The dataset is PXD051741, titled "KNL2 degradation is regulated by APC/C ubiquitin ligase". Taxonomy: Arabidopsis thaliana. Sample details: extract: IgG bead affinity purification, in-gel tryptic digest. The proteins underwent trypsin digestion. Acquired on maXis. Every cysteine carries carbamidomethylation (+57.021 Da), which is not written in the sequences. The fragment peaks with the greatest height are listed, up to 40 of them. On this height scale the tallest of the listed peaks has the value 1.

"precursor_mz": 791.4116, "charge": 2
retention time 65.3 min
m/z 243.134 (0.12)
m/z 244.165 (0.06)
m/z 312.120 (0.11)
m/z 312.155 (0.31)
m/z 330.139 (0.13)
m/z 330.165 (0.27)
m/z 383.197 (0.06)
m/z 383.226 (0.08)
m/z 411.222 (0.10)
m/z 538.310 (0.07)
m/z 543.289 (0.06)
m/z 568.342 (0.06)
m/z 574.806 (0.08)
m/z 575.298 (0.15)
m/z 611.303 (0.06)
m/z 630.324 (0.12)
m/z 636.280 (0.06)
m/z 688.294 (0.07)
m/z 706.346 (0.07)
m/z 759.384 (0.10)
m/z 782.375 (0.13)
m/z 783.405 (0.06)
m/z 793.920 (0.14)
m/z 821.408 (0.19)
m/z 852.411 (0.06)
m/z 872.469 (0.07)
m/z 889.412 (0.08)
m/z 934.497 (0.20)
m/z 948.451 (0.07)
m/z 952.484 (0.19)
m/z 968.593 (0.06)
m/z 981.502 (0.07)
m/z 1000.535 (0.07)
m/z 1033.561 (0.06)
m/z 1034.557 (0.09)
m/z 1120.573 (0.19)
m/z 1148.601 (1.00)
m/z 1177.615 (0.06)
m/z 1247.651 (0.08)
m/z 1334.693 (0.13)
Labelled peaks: {"b6-H2O": 630.324, "y7": 821.408, "y8": 934.497, "y9": 1033.561, "y10": 1120.573}
Candidate: SINFSVLSDLEVMK [0.90]
Modified residues: none; Formula: C70H116N16O23S; Calculated mass: 1580.8120 Da; Precursor error: -2.1 ppm; Intensity explained: 15%; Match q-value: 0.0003; Observed mass: 1580.809 Da; Order taken from the database: S1-F4, S8-K14